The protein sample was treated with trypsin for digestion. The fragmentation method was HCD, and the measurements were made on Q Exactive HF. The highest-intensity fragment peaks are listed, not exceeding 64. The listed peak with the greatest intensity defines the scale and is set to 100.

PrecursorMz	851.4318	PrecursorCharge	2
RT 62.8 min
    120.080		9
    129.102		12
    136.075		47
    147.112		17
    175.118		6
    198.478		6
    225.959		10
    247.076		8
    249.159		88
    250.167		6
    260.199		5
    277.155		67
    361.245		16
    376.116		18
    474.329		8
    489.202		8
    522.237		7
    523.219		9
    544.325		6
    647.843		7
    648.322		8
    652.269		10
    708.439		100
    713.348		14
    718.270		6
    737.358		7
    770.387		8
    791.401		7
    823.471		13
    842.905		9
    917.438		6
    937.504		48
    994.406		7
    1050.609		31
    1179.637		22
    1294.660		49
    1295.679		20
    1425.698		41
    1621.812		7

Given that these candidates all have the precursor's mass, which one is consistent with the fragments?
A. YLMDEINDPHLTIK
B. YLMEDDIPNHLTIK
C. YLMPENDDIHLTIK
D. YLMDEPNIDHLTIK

A, i.e. YLMDEINDPHLTIK.

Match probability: 0.99
Assignments: 147.112 -> y1 +K; 260.199 -> y2 +I; 361.245 -> y3 +T; 474.329 -> y4 +L; 708.439 -> y6 +PH; 823.471 -> y7 +D; 937.504 -> y8 +N; 1050.609 -> y9 +I; 1179.637 -> y10 +E; 1294.660 -> y11 +D; 647.843 -> y11^2; 1425.698 -> y12 +M; 713.348 -> y12^2; 277.155 -> b2 +YL; 523.219 -> b4 +MD; 652.269 -> b5 +E; 994.406 -> b8 +IND; 129.102 -> y1-18; 249.159 -> a2; 842.905 -> parent-17^2; 247.076 -> internal-MD; 376.116 -> internal-MDE; 489.202 -> internal-LMDE; 136.075 -> Imm-Y